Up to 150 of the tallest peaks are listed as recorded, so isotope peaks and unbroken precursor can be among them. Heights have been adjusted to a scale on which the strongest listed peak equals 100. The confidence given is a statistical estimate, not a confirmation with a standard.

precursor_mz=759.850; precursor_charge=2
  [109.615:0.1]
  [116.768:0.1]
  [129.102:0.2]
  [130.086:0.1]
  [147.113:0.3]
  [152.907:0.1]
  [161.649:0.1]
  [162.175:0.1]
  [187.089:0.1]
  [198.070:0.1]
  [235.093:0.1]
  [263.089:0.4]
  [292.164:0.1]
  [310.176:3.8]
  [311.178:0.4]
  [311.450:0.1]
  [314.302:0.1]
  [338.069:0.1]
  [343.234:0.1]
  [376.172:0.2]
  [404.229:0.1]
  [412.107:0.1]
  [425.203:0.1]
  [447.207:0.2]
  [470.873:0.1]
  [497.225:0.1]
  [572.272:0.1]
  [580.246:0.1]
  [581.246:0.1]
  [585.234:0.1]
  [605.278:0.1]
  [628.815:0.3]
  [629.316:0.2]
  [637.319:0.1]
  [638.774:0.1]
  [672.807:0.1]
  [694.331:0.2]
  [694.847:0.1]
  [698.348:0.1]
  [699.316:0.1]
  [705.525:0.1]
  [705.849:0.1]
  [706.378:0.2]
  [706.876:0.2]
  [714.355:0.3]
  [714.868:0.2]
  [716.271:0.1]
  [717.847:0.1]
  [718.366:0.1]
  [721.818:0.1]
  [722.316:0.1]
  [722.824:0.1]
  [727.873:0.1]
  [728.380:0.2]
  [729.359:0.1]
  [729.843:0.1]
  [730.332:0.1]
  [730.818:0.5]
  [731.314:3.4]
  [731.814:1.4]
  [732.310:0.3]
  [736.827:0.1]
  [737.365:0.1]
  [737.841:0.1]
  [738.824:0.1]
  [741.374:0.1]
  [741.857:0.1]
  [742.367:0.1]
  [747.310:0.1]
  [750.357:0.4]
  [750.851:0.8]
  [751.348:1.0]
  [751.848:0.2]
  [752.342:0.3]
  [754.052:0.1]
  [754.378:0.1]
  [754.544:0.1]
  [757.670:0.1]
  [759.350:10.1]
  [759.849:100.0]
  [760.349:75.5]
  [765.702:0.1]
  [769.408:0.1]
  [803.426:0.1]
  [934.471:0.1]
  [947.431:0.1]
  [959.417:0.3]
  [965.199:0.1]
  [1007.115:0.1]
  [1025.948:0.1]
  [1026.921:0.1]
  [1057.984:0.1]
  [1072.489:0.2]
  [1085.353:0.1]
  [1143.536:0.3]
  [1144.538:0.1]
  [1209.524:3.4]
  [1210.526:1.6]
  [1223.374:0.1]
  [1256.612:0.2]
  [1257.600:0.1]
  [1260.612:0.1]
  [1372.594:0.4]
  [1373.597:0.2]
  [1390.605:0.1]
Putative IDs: {"MMIALSRMC[+57.0215]DYK": "high"}
Modifications: carbamidomethylation on C9
Calculated mass: 1517.6863 Da
Cleavages seen: 9 of 11
Measured neutral mass: 1517.685 Da
Order taken from the database: L5-R7
Peak assignments:
- y1-H2O, 129.10
- y1-NH3, 130.09
- y1, 147.11
- a2, 235.09
- b2, 263.09
- y2-H2O, 292.16
- y2, 310.18
- y2 iso1, 311.18
- b3, 376.17
- y3, 425.20
- b4, 447.21
- y9++, 572.27
- y4, 585.23
- y10++, 628.82
- y10++ iso1, 629.32
- y11++, 694.33
- y5, 716.27
- p-H2O++, 750.85
- p-H2O++ iso1, 751.35
- p-H2O++ iso2, 751.85
- p++, 759.85
- p++ iso1, 760.35
- b7, 803.43
- b8, 934.47
- y8, 1072.49
- y9, 1143.54
- y9 iso1, 1144.54
- b10, 1209.52
- b10 iso1, 1210.53
- y10, 1256.61
- b11, 1372.59
- b11 iso1, 1373.60

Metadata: Sample conditions: run type: standard. Fragmentation: HCD. The peptides are synthetic standards.